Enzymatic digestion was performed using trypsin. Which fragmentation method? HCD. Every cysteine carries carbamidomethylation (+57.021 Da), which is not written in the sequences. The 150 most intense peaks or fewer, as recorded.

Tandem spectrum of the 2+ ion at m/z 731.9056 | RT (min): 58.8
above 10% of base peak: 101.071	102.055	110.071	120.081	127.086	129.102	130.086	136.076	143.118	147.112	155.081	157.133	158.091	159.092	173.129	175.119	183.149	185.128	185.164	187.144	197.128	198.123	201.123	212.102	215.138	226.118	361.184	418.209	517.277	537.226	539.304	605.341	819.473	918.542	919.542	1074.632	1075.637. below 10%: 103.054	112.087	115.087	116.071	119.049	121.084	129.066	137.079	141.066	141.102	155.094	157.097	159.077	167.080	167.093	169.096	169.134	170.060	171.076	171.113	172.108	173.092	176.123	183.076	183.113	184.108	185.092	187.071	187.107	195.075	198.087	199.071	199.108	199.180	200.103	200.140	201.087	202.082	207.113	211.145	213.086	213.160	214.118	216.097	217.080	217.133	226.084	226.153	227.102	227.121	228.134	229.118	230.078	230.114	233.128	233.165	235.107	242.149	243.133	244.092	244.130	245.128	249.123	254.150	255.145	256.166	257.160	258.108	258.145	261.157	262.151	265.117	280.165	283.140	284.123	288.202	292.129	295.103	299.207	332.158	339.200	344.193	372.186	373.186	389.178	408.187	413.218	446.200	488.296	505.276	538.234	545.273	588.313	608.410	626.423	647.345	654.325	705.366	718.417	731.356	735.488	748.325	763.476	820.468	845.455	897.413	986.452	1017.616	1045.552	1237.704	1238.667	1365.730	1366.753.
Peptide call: PGAYGVVTLPFSVR
P(correct): 0.99
Matched intensity: 57%
Bonds covered: 9 of 13
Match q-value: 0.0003
Annotation: 101.071 internal GA-28, 112.087 imm(R-17), 120.081 imm(F), 121.084 imm(F)+i, 127.086 a2, 129.066 internal GA, 129.102 internal GV-28, 136.076 imm(Y), 137.079 imm(Y)+i, 155.081 b2, 157.097 internal GV, 158.091 y1-17, 169.096 internal SV-18, 173.129 internal VT-28, 175.119 y1, 176.123 y1+i, 183.113 internal VT-18, 183.149 internal LP-28, 187.107 internal SV, 187.144 internal TL-28, 197.128 internal TL-18, 198.123 a3, 201.123 internal VT, 207.113 internal AY-28, 211.145 internal LP, 215.138 internal TL, 217.133 internal PF-28, 226.118 b3, 227.121 b3+i, 235.107 internal AY, 245.128 internal PF, 256.166 internal GVV, 257.160 y2-17, 292.129 internal GAY, 332.158 internal PFS, 344.193 y3-17, 361.184 a4, 389.178 b4, 418.209 a5, 446.200 b5, 517.277 a6, 545.273 b6, 588.313 y5-17, 605.341 y5, 718.417 y6, 819.473 y7, 918.542 y8, 919.542 y8+i, 1017.616 y9, 1074.632 y10, 1075.637 y10+i, 1237.704 y11